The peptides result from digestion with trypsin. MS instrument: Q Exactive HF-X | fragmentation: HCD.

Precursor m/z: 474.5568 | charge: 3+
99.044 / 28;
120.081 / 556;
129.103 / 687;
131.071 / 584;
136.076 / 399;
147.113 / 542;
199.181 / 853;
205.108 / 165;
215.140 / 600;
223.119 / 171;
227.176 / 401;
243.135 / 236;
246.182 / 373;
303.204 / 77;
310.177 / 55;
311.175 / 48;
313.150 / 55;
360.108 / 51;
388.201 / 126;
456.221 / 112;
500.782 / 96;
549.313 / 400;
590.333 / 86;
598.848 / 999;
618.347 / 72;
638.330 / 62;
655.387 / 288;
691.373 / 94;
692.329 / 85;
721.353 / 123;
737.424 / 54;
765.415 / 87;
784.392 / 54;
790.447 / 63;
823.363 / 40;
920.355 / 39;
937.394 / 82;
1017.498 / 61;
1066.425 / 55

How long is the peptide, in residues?
It has 11 residues.

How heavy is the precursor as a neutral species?
1420.649 Da, which is the difference m/z − 1.00728 multiplied by 3.

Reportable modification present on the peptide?
Nope.

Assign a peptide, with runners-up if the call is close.
1. IEIENMHMNYK	firm

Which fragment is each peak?
147.11 y1; 310.18 y2; 692.33 y5; 823.36 y6; 937.39 y7; 243.14 b2; 129.10 y1-H2O; 215.14 a2; 136.08 immonium Y

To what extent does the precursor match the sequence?
With a calculated m/z of 474.5566, the error comes to +0.5 ppm.

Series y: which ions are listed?
y1, y2, y5, y6 and y7.